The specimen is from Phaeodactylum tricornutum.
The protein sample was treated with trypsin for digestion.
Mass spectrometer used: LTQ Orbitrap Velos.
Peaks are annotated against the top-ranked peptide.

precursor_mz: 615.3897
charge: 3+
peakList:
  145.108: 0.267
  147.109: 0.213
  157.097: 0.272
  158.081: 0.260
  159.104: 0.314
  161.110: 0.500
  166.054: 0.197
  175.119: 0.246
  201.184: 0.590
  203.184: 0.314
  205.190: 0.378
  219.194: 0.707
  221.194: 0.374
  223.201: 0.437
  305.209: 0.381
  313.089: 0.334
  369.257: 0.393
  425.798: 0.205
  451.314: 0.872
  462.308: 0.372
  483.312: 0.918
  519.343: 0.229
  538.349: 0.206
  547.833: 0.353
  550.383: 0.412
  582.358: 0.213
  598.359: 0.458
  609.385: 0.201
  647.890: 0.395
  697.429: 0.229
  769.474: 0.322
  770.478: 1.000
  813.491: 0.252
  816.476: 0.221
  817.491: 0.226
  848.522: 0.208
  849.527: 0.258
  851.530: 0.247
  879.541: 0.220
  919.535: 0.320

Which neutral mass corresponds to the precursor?
1843.147 Da, where the mass equals 3 times (m/z − 1.00728).

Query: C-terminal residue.
That is lysine (K).

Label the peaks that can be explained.
451.314 = y1 +K[iTRAQ8plex], 550.383 = y2 +V, 879.541 = y5 +ETV, 369.257 = b1^2+ +[iTRAQ8plex]-K[iTRAQ8plex], 425.798 = b2^2+ +L, 483.312 = b3^2+ +D, 547.833 = b4^2+ +E, 598.359 = b5^2+ +T, 647.890 = b6^2+ +V, 697.429 = b7^2+ +V, 609.385 = precursor-H2O^3+, 305.209 = cleaved tag

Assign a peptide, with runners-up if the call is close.
[iTRAQ8plex]-K[iTRAQ8plex]LDETVVK[iTRAQ8plex] (99%)

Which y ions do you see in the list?
y1, y2 and y5.

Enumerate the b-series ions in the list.
b1, b2, b3, b4, b5, b6 and b7.

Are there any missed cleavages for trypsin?
1 skipped, after K1.

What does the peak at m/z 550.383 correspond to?
The peak at m/z 550.383 comes from y2, that is, the last 2 residues (VK), charge 1+.